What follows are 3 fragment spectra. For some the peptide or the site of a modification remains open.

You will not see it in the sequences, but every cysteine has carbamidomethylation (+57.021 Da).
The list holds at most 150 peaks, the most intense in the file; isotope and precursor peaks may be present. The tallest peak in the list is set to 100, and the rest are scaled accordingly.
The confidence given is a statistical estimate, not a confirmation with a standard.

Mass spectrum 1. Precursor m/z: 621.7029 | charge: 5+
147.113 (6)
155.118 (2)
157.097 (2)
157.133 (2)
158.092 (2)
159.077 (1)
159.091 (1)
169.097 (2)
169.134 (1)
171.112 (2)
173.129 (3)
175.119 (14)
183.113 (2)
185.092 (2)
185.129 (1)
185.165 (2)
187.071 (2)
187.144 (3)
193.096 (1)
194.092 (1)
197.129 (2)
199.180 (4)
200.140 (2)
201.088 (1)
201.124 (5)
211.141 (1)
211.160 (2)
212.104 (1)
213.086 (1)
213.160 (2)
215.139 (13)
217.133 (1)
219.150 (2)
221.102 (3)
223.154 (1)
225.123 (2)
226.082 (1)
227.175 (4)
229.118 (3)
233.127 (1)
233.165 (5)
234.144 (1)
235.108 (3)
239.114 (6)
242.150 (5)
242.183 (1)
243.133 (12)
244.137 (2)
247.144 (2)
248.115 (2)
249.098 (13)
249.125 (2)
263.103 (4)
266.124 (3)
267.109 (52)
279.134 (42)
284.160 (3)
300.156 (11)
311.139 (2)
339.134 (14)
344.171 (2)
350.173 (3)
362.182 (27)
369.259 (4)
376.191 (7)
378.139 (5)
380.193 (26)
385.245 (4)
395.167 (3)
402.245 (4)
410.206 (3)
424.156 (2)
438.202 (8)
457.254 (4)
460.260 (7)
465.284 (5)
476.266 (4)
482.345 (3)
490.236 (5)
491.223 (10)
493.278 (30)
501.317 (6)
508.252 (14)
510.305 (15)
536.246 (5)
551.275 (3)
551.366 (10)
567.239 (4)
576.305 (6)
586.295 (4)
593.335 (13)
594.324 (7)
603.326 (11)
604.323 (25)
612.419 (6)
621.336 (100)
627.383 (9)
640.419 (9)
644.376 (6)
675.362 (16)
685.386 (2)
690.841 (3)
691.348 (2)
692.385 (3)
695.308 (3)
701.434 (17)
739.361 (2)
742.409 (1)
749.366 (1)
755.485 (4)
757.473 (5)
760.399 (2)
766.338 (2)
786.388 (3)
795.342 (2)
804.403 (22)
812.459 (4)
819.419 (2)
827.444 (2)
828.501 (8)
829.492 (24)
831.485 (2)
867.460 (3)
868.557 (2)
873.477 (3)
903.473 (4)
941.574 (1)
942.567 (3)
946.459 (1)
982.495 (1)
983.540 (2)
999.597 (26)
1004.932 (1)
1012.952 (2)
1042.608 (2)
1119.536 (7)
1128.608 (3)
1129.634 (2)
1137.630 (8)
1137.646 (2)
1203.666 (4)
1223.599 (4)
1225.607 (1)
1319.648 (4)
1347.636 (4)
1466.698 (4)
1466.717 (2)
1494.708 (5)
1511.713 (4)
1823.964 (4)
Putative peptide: RVIISAPSADAPMFVMGVNQDKYDNSLK plus a calcium ion in place of two protons (+37.947 Da), site not determined
Confidence in the match: tentative
Neutral mass: 3103.478 Da
Annotation: y1 at 147.113; b4-NH3++ at 233.165; b3 at 369.259; b4 at 482.345; b11-H2O++ at 551.275; b5-H2O at 551.366; y5 at 576.305; a6 at 612.419; b6 at 640.419; y12++ at 690.841; y12++ M+1 at 691.348; y6 at 739.361; y7 at 867.460; y8 at 982.495; b11 at 1119.536; a13 at 1319.648; b13 at 1347.636; a14 at 1466.717; b14 at 1494.708; y13 at 1511.713

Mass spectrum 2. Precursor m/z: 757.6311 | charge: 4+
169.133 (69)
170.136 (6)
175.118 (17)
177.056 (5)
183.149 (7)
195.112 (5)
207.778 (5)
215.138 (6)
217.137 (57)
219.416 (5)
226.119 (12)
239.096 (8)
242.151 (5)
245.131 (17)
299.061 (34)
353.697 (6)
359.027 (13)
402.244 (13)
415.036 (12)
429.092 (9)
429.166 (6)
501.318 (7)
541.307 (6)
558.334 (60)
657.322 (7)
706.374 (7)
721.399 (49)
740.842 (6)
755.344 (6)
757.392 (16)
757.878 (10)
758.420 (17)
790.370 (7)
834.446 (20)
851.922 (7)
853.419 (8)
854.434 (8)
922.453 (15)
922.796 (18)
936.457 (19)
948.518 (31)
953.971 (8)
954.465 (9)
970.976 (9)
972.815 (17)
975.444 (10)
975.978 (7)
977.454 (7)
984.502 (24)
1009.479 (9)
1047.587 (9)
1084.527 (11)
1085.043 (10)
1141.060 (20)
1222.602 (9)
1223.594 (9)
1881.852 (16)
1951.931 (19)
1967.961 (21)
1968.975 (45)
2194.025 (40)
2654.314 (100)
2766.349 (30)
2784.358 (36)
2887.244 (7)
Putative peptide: LMEPIYLVEIQCPEQVVGGIYGVLNR and a calcium ion in place of two protons (+37.947 Da), position not fixed by the fragments
Confidence in the match: good
Neutral mass: 3026.495 Da
Annotation: y1 at 175.118; a2 at 217.137; internal IQ at 242.151; b2 at 245.131; y3 at 402.244; y4 at 501.318; y5-NH3 at 541.307; y5 at 558.334; y6 at 721.399; y9 at 948.518; y10 at 1047.587; y19++ at 1084.527; y20++ at 1141.060; y21++ at 1222.602; b15 at 1881.852; b19 at 2194.025; y23 at 2654.314; y24-NH3 at 2766.349

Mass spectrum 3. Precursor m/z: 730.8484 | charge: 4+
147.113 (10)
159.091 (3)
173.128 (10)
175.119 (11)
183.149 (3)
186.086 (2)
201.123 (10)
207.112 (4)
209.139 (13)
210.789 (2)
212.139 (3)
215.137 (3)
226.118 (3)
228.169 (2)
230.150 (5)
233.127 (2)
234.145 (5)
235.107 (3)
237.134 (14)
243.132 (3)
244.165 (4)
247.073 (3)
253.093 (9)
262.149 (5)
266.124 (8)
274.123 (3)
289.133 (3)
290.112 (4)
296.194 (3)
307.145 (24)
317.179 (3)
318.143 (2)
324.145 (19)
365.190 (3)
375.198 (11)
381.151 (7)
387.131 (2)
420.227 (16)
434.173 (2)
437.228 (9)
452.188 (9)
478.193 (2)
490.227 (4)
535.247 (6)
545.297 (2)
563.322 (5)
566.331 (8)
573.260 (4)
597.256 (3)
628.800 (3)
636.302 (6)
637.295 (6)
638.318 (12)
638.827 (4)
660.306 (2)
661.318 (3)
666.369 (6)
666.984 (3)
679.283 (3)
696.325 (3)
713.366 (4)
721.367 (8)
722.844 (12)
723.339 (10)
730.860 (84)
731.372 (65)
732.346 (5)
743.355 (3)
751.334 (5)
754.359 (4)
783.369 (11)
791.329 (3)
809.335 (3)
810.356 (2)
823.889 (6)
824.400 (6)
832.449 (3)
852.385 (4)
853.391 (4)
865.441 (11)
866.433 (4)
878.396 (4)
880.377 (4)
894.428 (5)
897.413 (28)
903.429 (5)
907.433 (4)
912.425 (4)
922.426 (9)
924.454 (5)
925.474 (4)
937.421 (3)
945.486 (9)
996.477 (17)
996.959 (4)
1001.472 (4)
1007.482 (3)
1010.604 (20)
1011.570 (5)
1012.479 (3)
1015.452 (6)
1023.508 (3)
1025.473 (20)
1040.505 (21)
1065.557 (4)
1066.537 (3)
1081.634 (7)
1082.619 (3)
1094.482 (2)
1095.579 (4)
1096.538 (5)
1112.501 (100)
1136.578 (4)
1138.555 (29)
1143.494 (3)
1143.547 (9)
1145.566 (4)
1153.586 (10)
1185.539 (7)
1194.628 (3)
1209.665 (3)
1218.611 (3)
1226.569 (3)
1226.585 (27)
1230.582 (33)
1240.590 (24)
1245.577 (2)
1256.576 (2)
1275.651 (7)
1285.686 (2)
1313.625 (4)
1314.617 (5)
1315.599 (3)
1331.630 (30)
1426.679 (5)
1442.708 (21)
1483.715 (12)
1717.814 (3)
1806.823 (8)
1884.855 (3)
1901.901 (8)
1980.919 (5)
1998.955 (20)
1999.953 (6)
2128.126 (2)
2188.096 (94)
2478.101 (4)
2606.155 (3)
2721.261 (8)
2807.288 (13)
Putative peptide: LSLEGD(-18.01)HSTPPSAYGSVKPYTNFDAER
Confidence in the match: tentative
Could also be: LSLEGDHS(-18.01)TPPSAYGSVKPYTNFDAER (speculative); LSLE(-18.01)GDHSTPPSAYGSVKPYTNFDAER (speculative); LSLEGDHST(-18.01)PPSAYGSVKPYTNFDAER (speculative)
The peaks do not settle the modification site.
Neutral mass: 2919.364 Da
Annotation for the first candidate: a2 at 173.128; y1 at 175.119; b2 at 201.123; b3-H2O at 296.194; y3 at 375.198; internal TNFD at 478.193; y4 at 490.227; b13-H2O++ at 628.800; y5 at 637.295; y18+++ at 666.984; y6 at 751.334; y14++ at 823.889; y7 at 852.385; y7 M+1 at 853.391; a9 at 894.428; y25+++ at 907.433; b9 at 922.426; b10-H2O at 1001.472; y8 at 1015.452; y9-H2O at 1094.482; y9 at 1112.501; b12-H2O at 1185.539; y10 at 1240.590; b13-H2O at 1256.576; y12 at 1426.679; y13 at 1483.715; y15 at 1717.814; y17-NH3 at 1884.855; y17 at 1901.901; y18 at 1998.955; y18 M+1 at 1999.953; y26 at 2807.288

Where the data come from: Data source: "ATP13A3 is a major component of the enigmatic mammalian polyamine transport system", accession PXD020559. Sample source (organism): Cricetulus griseus. enzyme=trypsin. Spectra from Q Exactive HF. Where isotope peaks gave a fragment's charge, it was converted to its singly charged m/z.